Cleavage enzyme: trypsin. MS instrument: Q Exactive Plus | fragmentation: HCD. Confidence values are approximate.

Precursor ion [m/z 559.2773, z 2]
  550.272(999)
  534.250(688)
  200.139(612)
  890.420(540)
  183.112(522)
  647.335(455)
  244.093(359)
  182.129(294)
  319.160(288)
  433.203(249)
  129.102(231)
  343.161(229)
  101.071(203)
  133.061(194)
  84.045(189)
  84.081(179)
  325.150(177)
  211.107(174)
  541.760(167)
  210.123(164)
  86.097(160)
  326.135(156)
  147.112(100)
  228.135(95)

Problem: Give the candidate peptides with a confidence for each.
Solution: QVDQLTND[+57.0215]K
Assignment confidence: fairly high

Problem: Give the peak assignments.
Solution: 550.272 (p-H2O²⁺), 534.250 (y4), 200.139 (a2), 890.420 (y7), 647.335 (y5), 244.093 (internal-DQ), 319.160 (y2), 433.203 (y3), 129.102 (y1-H2O), 343.161 (b3), 101.071 (a1), 84.045 (Imm-Q-NH3), 84.081 (Imm-K-NH3), 325.150 (b3-H2O), 211.107 (b2-NH3), 210.123 (b2-H2O), 86.097 (Imm-L/I), 326.135 (b3-NH3), 147.112 (y1), 228.135 (b2)

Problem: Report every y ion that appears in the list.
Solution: y1, y2, y3, y4, y5 and y7.

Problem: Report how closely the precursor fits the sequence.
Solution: With a calculated m/z of 559.2778, the error comes to -1.0 ppm.

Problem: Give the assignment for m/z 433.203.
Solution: Ion: y3. m/z: 433.203. Corresponds to the last 3 residues (NDK), charge 1+.

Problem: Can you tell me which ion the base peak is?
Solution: It is p-H2O²⁺ at m/z 550.272: the whole peptide after loss of water.